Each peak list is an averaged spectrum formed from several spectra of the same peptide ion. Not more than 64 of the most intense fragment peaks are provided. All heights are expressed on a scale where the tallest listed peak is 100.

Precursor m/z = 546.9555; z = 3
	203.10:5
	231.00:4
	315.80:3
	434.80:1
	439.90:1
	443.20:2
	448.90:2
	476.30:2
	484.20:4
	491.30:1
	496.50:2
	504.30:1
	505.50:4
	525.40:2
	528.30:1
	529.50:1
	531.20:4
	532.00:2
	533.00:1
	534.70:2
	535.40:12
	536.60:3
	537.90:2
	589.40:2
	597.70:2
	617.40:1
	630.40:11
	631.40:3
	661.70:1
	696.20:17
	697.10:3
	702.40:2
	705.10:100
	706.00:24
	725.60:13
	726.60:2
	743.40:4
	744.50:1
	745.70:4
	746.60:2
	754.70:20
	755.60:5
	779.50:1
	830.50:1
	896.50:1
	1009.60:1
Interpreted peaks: y6 at 630.40, y6^2 at 315.80, y7 at 743.40, y13^2 at 705.10, y14^2 at 754.70, b2 at 231.00, b6 at 696.20, b9^2 at 505.50, a2 at 203.10, y6 M+1 at 631.40, b6 M+1 at 697.10, y7 M+1 at 744.50
Hits:
#1 MVSQIHTVIPEGAEK, probability 99%
PTMs: none; Formula: C71H119N19O23S; Calculated mass: 1637.8447 Da; Intensity explained: 62%; Backbone bonds with an ion: 5 of 14; Stretches of unproven order: S3-H6, T7-V8, P10-K15

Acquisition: The sample was obtained from Rattus norvegicus. Fragment ions were generated by CID. Fragment tolerance: 0.5 m/z.